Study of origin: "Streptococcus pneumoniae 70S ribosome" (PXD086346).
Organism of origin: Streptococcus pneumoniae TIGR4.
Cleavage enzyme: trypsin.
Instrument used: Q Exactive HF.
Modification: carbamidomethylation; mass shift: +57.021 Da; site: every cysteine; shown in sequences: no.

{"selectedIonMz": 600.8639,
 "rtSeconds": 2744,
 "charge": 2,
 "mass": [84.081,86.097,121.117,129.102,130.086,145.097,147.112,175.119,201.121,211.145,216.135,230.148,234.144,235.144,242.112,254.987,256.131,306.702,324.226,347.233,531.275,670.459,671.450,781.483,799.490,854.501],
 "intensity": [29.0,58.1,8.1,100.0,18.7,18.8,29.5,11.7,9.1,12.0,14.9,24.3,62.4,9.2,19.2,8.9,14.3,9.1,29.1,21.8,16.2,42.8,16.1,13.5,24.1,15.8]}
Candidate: ATTKEPLLISK (favoured) or ATTKEPLLLSK (outside chance)
Observed mass: 1199.713 Da
Matched peaks, assuming the first:
- Imm-K-NH3, 84.081
- Imm-L/I, 86.097
- y1-H2O, 129.102
- y1-NH3, 130.086
- a2, 145.097
- y1, 147.112
- int. IS, 201.121
- int. PL, 211.145
- y2-H2O, 216.135
- int. TK, 230.148
- y2, 234.144
- b3-H2O, 256.131
- int. PLL, 324.226
- y3, 347.233
- b5, 531.275
- y6, 670.459
- y7-H2O, 781.483
- y7, 799.490
- b8, 854.501